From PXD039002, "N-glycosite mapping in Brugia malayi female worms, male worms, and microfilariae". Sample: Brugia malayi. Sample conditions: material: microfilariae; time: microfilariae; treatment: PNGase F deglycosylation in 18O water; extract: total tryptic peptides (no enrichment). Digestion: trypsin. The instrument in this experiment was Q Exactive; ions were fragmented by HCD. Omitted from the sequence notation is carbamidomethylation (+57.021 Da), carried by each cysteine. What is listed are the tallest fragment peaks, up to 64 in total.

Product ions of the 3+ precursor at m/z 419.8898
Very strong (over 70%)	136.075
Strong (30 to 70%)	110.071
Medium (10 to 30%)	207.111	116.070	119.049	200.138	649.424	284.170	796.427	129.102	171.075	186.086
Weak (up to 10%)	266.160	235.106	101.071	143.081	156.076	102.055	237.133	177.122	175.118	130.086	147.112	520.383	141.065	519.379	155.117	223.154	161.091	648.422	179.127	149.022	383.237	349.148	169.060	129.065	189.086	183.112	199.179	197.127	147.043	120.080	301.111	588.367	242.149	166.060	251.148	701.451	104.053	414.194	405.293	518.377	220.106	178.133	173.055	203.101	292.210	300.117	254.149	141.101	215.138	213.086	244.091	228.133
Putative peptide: YANIGDQLVHK
Match probability: 0.99
Could also be: none
PTMs: none | Formula: C56H88N16O17 | Precursor mass error: -3.0 ppm | Bonds covered: 6 of 10 | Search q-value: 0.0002 | Precursor neutral mass: 1256.648 Da
Annotated peaks: Imm-Q 101.07 | Imm-H 110.07 | y1-H2O 129.10 | y1-NH3 130.09 | Imm-Y 136.08 | y1 147.11 | internal GD 173.06 | internal AN 186.09 | internal NI-CO 200.14 | a2 207.11 | internal NI 228.13 | b2 235.11 | internal VH 237.13 | internal QL 242.15 | internal DQ 244.09 | y2-H2O 266.16 | y2 284.17 | internal GDQ 301.11 | b3 349.15 | y3 383.24 | internal IGDQ 414.19 | y7 796.43